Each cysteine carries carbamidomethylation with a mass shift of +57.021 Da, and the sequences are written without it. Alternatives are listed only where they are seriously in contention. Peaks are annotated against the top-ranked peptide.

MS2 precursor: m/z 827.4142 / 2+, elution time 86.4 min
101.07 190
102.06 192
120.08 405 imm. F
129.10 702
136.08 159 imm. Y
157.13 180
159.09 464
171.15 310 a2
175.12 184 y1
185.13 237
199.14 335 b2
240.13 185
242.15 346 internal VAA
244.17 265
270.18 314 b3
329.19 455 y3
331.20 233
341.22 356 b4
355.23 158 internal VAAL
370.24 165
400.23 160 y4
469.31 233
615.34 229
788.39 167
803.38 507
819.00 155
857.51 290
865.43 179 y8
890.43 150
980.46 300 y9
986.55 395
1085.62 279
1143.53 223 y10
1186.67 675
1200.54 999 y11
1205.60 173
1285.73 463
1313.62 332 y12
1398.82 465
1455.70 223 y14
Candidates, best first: {"VVAALGYDNGFFAPGR": "90%"}
Mass error: -10.4 ppm
Explained intensity: 44%
Backbone bonds with an ion: 10 of 15
Measured neutral mass: 1652.814 Da
Looks chimeric with: KQIVTVEGGLSVISPK [z=2] - 244.17 = y2, 331.20 = y3, 370.24 = b3, 469.31 = b4, 857.51 = y9, 986.55 = y10, 1085.62 = y11, 1186.67 = y12, 1285.73 = y13, 1398.82 = y14

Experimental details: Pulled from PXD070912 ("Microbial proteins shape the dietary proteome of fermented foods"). Sample details: material: tempeh; extract: SDS lysate, S-Trap tryptic peptides. Enzyme: trypsin. Tandem mass spectra were obtained on Orbitrap Exploris 480 by means of HCD fragmentation.